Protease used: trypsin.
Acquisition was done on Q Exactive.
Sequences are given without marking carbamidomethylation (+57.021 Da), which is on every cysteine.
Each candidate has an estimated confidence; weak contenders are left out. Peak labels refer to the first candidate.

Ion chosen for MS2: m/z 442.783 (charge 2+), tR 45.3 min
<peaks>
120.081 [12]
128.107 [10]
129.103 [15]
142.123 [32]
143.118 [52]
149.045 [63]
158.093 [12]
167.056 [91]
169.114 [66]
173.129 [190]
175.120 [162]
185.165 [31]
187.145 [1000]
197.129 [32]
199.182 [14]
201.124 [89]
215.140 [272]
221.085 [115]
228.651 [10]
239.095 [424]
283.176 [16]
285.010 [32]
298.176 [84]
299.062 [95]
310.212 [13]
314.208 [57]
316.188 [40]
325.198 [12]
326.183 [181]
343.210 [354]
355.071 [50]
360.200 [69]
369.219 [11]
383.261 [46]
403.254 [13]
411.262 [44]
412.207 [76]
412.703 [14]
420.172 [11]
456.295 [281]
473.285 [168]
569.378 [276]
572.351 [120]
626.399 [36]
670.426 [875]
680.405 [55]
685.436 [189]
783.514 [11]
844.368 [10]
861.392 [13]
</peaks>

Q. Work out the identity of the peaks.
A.
158.093 y1-NH3
175.120 y1
187.145 a2
197.129 b2-H2O
215.140 b2
228.651 y4(2+)
298.176 b3-H2O
316.188 b3
325.198 y3-H2O
326.183 y3-NH3
343.210 y3
411.262 b4-H2O
456.295 y4
569.378 y5
670.426 y6
783.514 y7

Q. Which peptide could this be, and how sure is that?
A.
- TLTLIPAR | 0.99

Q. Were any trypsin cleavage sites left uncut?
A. No site was missed.

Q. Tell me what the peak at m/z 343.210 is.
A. m/z 343.210 is due to y3, that is, the last 3 residues (PAR), charge 1+.